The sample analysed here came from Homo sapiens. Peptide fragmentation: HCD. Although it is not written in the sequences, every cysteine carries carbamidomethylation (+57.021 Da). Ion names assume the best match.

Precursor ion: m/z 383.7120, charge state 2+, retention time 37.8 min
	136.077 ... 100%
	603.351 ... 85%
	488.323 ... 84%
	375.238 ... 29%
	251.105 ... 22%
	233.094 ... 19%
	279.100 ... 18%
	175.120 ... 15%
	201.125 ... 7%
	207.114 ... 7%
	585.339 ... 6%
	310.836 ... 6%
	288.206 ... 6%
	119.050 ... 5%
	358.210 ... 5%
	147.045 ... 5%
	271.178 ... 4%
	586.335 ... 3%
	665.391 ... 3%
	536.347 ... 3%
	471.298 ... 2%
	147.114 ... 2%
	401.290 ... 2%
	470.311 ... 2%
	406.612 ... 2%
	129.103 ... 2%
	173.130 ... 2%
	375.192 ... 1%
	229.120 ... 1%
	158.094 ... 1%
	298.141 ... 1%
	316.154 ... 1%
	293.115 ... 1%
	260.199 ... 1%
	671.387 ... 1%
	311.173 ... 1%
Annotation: 175.120 [y1 +R], 288.206 [y2 +L], 375.238 [y3 +S], 488.323 [y4 +L], 603.351 [y5 +D], 279.100 [b2 +YD], 158.094 [y1-NH3], 271.178 [y2-NH3], 358.210 [y3-NH3], 470.311 [y4-H2O], 471.298 [y4-NH3], 585.339 [y5-H2O], 251.105 [a2], 173.130 [internal LS-CO], 201.125 [internal LS], 229.120 [internal DL], 298.141 [internal DLS-H2O], 316.154 [internal DLS], 136.077 [immonium Y]
Candidate peptides:
#1 YDLSLR - 0.50
#2 YDLSIR - 0.50
The I/L forms fit the peaks equally well.
Precursor neutral mass: 765.409 Da